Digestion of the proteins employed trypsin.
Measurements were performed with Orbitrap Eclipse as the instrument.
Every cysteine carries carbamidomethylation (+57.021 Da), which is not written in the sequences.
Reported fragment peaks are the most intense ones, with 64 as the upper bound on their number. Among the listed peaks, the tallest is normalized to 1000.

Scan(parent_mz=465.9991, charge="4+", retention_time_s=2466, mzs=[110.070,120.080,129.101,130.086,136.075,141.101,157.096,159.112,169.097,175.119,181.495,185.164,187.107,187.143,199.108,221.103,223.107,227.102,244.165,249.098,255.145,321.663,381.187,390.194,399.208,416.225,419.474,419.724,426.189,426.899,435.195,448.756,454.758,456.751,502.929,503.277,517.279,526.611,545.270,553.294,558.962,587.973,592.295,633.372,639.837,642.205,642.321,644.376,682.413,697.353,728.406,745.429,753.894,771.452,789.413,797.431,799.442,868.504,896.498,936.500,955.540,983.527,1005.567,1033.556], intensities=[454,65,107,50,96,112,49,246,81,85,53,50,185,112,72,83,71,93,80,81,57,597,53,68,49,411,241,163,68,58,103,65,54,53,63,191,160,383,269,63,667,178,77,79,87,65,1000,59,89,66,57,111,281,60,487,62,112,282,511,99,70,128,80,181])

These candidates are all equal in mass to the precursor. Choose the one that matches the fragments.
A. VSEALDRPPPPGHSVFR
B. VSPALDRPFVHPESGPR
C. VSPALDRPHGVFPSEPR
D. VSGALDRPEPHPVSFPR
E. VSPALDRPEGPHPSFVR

B; VSPALDRPFVHPESGPR. Matching the b and y ions to the spectrum gives 5 for A, 17 for B, 12 for C, 5 for D and 11 for E.

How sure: 99%
Peak identities: y1 +R (175.119) | y4 +SGP (416.225) | y5 +E (545.270) | y6 +P (642.321) | y6^2+ (321.663) | y7^2+ +H (390.194) | y11^2+ (639.837) | y11^3+ (426.899) | y12^2+ +D (697.353) | y13^2+ +L (753.894) | y13^3+ (502.929) | y14^2+ +A (789.413) | y14^3+ (526.611) | y15^3+ +P (558.962) | y15^4+ (419.474) | y16^3+ +S (587.973) | b2 +VS (187.107) | b9 (983.527) | y2-17 (255.145) | y7-18^2+ (381.187) | b2-18 (169.097) | a2 (159.112) | a9 (955.540) | int(PE-28) (199.108) | int(PE) (227.102) | imm. H (110.070) | imm. F (120.080) | y15^4+ M+1 (419.724)